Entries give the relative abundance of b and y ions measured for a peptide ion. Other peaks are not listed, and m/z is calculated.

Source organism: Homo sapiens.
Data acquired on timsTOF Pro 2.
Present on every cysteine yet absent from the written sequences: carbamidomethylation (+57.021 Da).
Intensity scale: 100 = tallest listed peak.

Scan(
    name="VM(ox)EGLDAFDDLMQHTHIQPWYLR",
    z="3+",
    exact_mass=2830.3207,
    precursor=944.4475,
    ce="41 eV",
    mz=np.array([288.203,376.154,433.175,546.259,661.286,734.398,805.406,861.948,879.392,919.462,994.419,1050.510,1086.028,1143.542,1200.084,1228.594,1293.116,1618.688]),
    intensity=np.array([54,24,27,65,46,60,100,61,43,33,52,43,63,42,50,60,29,6]),
    assignment=["y2","b3","b4","b5","b6","y5","y12++","y13++","b8","y14++","b9","y16++","y17++","y18++","y19++","y20++","y21++","b14"]
)

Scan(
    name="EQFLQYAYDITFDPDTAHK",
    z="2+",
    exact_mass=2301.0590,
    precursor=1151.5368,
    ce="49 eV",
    mz=np.array([284.172,518.261,646.320,668.336,783.363,809.383,930.432,1031.479,1043.483,1144.563,1158.510,1259.590,1372.642,1422.654,1493.691]),
    intensity=np.array([86,43,65,100,42,30,11,37,32,59,33,45,45,22,75]),
    assignment=["y2","b4","b5","y6","y7","b6","y8","y9","b8","y10","b9","y11","b11","y12","y13"]
)

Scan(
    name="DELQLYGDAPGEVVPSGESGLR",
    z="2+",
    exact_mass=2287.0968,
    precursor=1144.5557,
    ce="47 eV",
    mz=np.array([245.077,358.161,432.257,486.219,561.299,599.304,618.321,705.353,762.367,802.405,819.388,901.474,934.415,1005.452,1186.606,1283.659,1354.696,1387.638,1469.723,1486.706,1689.808]),
    intensity=np.array([92,70,100,72,39,52,52,52,26,99,51,62,64,95,33,70,35,65,35,59,62]),
    assignment=["b2","b3","y4","b4","y5","b5","y6","y7","b6","y8","b7","y9","b8","b9","y12","y13","y14","b13","y15","b14","y17"]
)

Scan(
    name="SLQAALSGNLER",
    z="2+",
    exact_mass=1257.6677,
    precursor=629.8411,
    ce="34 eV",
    mz=np.array([329.182,400.219,471.256,584.340,675.342,788.426,842.437,859.463,930.500,955.521,1058.559]),
    intensity=np.array([47,70,16,73,51,100,18,33,37,45,26]),
    assignment=["b3","b4","b5","b6","y6","y7","b9","y8","y9","b10","y10"]
)

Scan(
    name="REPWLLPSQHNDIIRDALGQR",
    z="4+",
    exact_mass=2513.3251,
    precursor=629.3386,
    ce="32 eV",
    mz=np.array([682.367,704.376,768.406,795.451,811.922,860.448,979.536]),
    intensity=np.array([47,12,55,100,53,37,4]),
    assignment=["b5","y12++","y13++","b6","y14++","y15++","b8"]
)

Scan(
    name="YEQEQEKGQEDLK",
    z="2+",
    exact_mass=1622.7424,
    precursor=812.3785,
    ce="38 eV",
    mz=np.array([260.197,375.224,678.273,689.346,817.441,1074.543,1364.560]),
    intensity=np.array([100,84,64,72,64,42,80]),
    assignment=["y2","y3","b5","y6","y7","y9","b11"]
)

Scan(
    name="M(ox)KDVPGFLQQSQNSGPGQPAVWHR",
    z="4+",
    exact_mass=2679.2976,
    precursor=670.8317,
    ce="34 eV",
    mz=np.array([490.233,552.789,765.415,791.376,824.901,893.474,904.460,1047.548,1104.570]),
    intensity=np.array([50,100,32,40,80,70,22,52,65]),
    assignment=["b4","y10++","y6","b7","y15++","y7","b8","y9","y10"]
)

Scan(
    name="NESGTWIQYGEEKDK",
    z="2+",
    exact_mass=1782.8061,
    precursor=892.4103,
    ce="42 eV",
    mz=np.array([648.320,705.341,996.463,1109.547,1295.627,1453.696]),
    intensity=np.array([97,100,74,68,46,86]),
    assignment=["y5","y6","y8","y9","y10","y12"]
)

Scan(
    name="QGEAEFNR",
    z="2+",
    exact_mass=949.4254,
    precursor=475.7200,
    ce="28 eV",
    mz=np.array([289.162,315.130,436.230,565.273,636.310,765.353,822.374]),
    intensity=np.array([100,63,46,60,61,47,79]),
    assignment=["y2","b3","y3","y4","y5","y6","y7"]
)

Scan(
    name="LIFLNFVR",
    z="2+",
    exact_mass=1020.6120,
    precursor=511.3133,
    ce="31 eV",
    mz=np.array([227.175,421.256,535.299,648.383,748.439,795.451,908.535]),
    intensity=np.array([25,21,26,59,14,100,28]),
    assignment=["b2","y3","y4","y5","b6","y6","y7"]
)

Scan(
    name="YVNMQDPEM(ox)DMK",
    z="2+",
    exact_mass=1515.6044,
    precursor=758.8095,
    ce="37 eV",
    mz=np.array([377.182,540.216,751.308,766.311,1140.437,1239.466,1254.480]),
    intensity=np.array([54,58,100,57,36,60,78]),
    assignment=["b3","y4","b6","y6","y9","b10","y10"]
)

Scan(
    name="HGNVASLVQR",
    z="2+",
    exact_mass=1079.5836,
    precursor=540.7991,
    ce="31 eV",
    mz=np.array([309.131,408.199,479.236,673.399,679.352,772.468,886.510,943.532]),
    intensity=np.array([18,57,100,58,56,50,49,66]),
    assignment=["b3","b4","b5","y6","b7","y7","y8","y9"]
)